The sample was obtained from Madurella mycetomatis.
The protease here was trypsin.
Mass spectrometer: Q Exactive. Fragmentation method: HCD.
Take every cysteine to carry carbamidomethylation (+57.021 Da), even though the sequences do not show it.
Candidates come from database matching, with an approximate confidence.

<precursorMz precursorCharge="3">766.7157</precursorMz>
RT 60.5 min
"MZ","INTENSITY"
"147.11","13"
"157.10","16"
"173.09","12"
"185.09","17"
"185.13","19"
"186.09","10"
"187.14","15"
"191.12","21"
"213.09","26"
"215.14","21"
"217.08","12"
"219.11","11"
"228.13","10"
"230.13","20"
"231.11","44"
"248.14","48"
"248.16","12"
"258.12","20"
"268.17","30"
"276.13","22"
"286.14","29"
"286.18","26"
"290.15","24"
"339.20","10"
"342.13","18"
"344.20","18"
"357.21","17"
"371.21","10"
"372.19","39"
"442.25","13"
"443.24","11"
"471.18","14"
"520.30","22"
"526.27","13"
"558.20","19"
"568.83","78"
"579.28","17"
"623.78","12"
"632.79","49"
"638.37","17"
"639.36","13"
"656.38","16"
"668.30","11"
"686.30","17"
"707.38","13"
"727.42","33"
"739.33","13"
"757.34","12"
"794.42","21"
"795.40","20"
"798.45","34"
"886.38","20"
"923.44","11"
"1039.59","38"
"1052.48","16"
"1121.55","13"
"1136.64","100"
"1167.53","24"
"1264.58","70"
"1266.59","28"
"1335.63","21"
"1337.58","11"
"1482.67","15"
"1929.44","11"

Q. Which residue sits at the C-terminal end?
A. Residue: lysine (K).

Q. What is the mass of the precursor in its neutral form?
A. It comes to 2297.125 Da, via (m/z − 1.00728) × 3.

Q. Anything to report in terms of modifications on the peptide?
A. Negative.

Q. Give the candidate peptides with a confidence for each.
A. QFIATLAAFAPDEESKAEMTK (99%)

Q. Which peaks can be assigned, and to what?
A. {"1264.58": "y11", "632.79": "y11^2", "248.14": "a2", "372.19": "b3-NH3", "798.45": "b8-H2O", "727.42": "b7-H2O", "268.17": "internal IAT-H2O", "286.18": "internal IAT", "290.15": "internal AAF", "1167.53": "y10", "276.13": "b2", "794.42": "y7", "1335.63": "y12", "258.12": "b2-H2O", "558.20": "internal PDEES", "342.13": "internal PDE", "686.30": "internal PDEESK", "357.21": "internal ATLA", "579.28": "y5", "1052.48": "y9", "656.38": "b6-H2O", "1482.67": "y13", "471.18": "internal PDEE", "707.38": "y6", "147.11": "y1", "442.25": "b4-H2O", "248.16": "y2", "623.78": "y11-H2O^2", "923.44": "y8", "668.30": "y12^2", "371.21": "b3-H2O"}

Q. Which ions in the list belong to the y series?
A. y1, y2, y5, y6, y7, y8, y9, y10, y11, y12 and y13.

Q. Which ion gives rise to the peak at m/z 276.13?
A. The peak at m/z 276.13 is the ion b2, which here means the first 2 residues (QF), charge 1+.

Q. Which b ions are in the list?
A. b2.

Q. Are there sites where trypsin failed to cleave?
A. Missed cleavages: 1; C-terminal to K16.